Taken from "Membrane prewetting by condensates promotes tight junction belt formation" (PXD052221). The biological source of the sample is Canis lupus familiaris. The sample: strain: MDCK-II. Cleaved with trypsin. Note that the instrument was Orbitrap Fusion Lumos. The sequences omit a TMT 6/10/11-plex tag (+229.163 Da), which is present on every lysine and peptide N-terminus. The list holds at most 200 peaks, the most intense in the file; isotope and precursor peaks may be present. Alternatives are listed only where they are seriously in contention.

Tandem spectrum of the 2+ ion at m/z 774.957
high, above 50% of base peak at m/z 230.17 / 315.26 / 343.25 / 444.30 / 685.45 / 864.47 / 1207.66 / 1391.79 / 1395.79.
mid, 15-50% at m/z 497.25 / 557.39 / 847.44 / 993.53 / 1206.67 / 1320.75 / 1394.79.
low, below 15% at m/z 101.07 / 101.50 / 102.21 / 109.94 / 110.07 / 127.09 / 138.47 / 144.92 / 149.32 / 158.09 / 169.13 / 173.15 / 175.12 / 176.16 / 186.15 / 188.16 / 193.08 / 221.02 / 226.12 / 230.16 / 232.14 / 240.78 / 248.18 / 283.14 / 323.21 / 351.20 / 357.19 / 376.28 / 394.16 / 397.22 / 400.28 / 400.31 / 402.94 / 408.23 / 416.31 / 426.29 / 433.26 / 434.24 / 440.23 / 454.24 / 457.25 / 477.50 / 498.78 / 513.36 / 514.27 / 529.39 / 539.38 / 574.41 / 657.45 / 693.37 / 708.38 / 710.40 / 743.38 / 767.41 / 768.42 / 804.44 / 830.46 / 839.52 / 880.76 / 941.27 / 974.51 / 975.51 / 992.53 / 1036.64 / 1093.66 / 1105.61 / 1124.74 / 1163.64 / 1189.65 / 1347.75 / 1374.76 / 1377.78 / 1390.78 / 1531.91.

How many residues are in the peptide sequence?
It contains 13 residues.

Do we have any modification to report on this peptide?
No, there is none to report.

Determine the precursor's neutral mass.
1547.899 Da [(m/z − 1.00728) × 2].

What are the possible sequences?
1) ITIQPGPVGPQGR (99%)

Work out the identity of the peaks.
230.17 tag ion | 864.47 y9 | 685.45 b4 | 444.30 b2 | 343.25 b1 | 315.26 a1 | 557.39 b3 | 497.25 y5-NH3 | 1206.67 y12 | 847.44 y9-NH3 | 514.27 y5 | 657.45 a4 | 175.12 y1 | 1105.61 y11 | 226.12 int. QP | 529.39 a3 | 426.29 b2-H2O | 839.52 b6 | 992.53 y10 | 457.25 y4 | 710.40 y7 | 440.23 y4-NH3 | 408.23 int. PGPVG | 283.14 int. QPG | 539.38 b3-H2O | 232.14 y2 | 693.37 y7-NH3 | 767.41 y8 | 416.31 a2 | 351.20 int. PGPV | 158.09 y1-NH3 | 101.07 Q immonium

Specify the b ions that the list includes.
b1, b2, b3, b4 and b6.

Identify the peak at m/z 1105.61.
m/z 1105.61 is assigned as y11, that is, the last 11 residues (IQPGPVGPQGR), charge 1+.

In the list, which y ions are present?
y1, y2, y4, y5, y7, y8, y9, y10, y11 and y12.

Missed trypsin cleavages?
Zero.